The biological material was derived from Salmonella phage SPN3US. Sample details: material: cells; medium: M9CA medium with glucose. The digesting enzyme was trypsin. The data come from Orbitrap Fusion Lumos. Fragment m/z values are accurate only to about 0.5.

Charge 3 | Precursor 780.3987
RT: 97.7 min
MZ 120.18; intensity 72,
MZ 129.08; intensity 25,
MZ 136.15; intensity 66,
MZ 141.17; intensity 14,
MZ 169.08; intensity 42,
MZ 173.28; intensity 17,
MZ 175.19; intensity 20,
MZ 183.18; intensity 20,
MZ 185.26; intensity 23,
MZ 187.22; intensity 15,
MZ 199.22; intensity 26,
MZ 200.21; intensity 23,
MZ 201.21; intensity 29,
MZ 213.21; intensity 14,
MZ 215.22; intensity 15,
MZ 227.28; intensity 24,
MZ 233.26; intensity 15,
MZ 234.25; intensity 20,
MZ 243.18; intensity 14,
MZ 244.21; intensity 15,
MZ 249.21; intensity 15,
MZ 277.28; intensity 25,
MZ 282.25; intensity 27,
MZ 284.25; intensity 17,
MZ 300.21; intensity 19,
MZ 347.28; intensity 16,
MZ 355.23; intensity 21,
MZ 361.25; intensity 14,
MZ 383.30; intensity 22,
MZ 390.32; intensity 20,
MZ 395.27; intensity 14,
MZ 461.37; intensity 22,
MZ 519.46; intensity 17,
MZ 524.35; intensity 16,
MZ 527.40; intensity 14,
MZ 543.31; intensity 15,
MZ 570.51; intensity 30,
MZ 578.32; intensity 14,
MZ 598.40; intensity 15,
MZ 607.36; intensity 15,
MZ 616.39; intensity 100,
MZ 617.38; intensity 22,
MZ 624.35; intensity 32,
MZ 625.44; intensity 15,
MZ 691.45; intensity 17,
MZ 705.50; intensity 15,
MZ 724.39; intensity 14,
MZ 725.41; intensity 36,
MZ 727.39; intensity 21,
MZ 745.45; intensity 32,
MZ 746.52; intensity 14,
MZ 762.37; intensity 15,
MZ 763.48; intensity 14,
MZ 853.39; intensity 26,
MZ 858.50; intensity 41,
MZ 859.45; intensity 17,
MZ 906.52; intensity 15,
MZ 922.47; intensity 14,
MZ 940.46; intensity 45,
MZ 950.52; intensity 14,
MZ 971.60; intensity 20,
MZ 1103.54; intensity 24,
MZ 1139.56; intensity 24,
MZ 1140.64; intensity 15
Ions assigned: y2 +SK 234.25, y4 +GV 390.32, y5 +E 519.46, y6 +P 616.39, y7 +E 745.45, y8 +L 858.50, y9 +L 971.60, y11 +PA 1139.56, y11^2+ 570.51, b2 +EA 201.21, b3 +V 300.21, b6 +FNY 724.39, y6-H2O 598.40, y7-H2O 727.39, b2-H2O 183.18, b5-H2O 543.31, b8-H2O 906.52, imm F 120.18, imm Y 136.15, y6 M+1 617.38, y7 M+1 746.52, y8 M+1 859.45, y11 M+1 1140.64
Possible peptides:
1. EAVFNYSLFEPALLEPEGVSK, 99%
Error: +0.4 ppm | Explained intensity: 44% | Bond coverage: 11 of 20 | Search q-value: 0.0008 | Precursor neutral mass: 2338.174 Da